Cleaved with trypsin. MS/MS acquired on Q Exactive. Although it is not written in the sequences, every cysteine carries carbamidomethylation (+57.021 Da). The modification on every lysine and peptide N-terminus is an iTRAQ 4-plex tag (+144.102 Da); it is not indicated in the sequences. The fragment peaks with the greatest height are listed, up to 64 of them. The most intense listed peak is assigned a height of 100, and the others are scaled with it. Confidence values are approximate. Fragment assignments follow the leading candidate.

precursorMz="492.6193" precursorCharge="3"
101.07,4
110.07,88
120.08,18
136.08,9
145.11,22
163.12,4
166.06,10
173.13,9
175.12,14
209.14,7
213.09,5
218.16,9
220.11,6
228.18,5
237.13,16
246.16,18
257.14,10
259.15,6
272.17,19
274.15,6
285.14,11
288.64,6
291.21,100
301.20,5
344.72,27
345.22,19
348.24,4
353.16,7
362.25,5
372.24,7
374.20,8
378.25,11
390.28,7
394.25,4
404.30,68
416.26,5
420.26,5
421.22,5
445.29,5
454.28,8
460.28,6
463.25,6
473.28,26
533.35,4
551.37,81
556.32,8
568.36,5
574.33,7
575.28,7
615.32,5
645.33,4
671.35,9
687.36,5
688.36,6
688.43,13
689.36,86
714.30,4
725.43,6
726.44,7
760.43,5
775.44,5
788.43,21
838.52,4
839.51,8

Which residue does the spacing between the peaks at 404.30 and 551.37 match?
Taking the difference yields 147.07, in agreement with phenylalanine (F), residue mass 147.07.

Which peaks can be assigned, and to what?
y1 +K at 291.21, y2 +L at 404.30, y3 +F at 551.37, y4 +H at 688.43, y4++ at 344.72, y5++ +V at 394.25, b1 +T at 246.16, b2 +V at 345.22, b3 +Q at 473.28, b4 +T at 574.33, b5 +D at 689.36, b6 +V at 788.43, b7++ +H at 463.25, b4-H2O at 556.32, b5-H2O at 671.35, a1 at 218.16, a3 at 445.29, a6 at 760.43, int. VH-CO at 209.14, int. VH at 237.13, int. HF-CO at 257.14, int. HF at 285.14, Imm-Q at 101.07, Imm-H at 110.07, Imm-F at 120.08, whole tag at 145.11

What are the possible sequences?
TVQTDVHFLK, 99%

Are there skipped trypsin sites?
The peptide contains none.

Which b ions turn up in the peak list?
b1, b2, b3, b4, b5, b6 and b7.

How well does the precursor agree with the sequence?
The error is -1.8 ppm, given a calculated m/z of 492.6202.